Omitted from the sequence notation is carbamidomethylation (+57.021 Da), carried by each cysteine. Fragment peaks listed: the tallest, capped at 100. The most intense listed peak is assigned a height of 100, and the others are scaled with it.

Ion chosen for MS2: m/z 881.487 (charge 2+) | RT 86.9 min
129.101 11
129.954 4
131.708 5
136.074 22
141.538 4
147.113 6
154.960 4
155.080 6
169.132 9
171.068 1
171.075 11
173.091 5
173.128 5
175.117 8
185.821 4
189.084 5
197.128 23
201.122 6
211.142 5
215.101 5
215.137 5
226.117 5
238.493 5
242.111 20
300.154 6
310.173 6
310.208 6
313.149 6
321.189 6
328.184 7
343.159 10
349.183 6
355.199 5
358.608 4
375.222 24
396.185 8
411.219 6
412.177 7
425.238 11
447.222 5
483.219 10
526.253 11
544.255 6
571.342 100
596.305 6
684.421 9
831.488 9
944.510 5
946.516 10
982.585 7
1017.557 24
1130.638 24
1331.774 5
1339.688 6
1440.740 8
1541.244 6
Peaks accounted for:
147.113: y1
375.222: y3
571.342: y5
684.421: y6
831.488: y7
946.516: y8
1017.557: y9
1130.638: y10
189.084: b2
129.101: y1-H2O
171.075: b2-H2O
242.111: b3-H2O
343.159: b4-H2O
155.080: internal-TA-H2O
169.132: internal-PV-CO
173.091: internal-TA
173.128: internal-SI-CO
197.128: internal-PV
201.122: internal-SI
211.142: internal-LP
300.154: internal-LAD
310.208: internal-LPV
328.184: internal-VLD
425.238: internal-PVLD
447.222: internal-LADF
Suggested sequence: STATASILADFLPVLDK
ID confidence: very strong
Lower-ranked matches: n/a
PTMs: none
Chemical formula: C80H132N18O26
Species: Phaeodactylum tricornutum
Measured neutral mass: 1760.959 Da

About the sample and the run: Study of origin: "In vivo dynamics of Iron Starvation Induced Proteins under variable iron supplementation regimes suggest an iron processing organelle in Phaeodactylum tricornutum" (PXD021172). In terms of species, the sample is from Phaeodactylum tricornutum. Recorded for this sample: material: cells. Enzyme: trypsin. Source instrument: Q Exactive Plus.